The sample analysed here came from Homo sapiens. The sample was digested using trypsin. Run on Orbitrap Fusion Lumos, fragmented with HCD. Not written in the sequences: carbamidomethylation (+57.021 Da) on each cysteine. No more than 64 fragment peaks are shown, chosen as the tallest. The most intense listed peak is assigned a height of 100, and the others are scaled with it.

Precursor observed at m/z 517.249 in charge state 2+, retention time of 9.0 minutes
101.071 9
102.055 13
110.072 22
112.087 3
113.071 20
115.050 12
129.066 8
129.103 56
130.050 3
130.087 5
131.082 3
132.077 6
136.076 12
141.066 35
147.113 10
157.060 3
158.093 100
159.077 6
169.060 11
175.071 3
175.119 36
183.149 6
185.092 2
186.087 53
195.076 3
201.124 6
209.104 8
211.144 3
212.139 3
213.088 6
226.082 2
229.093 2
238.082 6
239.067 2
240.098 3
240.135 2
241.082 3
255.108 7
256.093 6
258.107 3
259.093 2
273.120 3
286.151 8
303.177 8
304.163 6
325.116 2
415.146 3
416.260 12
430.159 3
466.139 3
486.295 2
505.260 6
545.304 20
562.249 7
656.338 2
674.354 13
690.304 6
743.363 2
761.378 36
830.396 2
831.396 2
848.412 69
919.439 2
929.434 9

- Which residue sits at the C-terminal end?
  Arginine (R).

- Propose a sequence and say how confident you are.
    NASSEEIQR	0.99

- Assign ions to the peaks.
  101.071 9 immonium Q
102.055 13 immonium E
110.072 22 none
112.087 3 immonium R-NH3
113.071 20 none
115.050 12 none
129.066 8 none
129.103 56 none
130.050 3 none
130.087 5 none
131.082 3 AS-CO internal
132.077 6 none
136.076 12 none
141.066 35 AS-H2O internal
147.113 10 none
157.060 3 SS-H2O internal
158.093 100 a2
159.077 6 AS internal
169.060 11 b2-NH3
175.071 3 SS internal
175.119 36 y1
183.149 6 none
185.092 2 none
186.087 53 b2
195.076 3 none
201.124 6 none
209.104 8 none
211.144 3 none
212.139 3 none
213.088 6 none
226.082 2 none
229.093 2 none
238.082 6 none
239.067 2 none
240.098 3 none
240.135 2 none
241.082 3 EE-H2O internal
255.108 7 b3-H2O
256.093 6 b3-NH3
258.107 3 none
259.093 2 EE internal
273.120 3 b3
286.151 8 y2-NH3
303.177 8 y2
304.163 6 none
325.116 2 none
415.146 3 none
416.260 12 y3
430.159 3 none
466.139 3 none
486.295 2 none
505.260 6 none
545.304 20 y4
562.249 7 none
656.338 2 y5-H2O
674.354 13 none
690.304 6 none
743.363 2 y6-H2O
761.378 36 y6
830.396 2 y7-H2O
831.396 2 y7-H2O M+1
848.412 69 y7
919.439 2 none
929.434 9 none

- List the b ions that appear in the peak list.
  b2 and b3.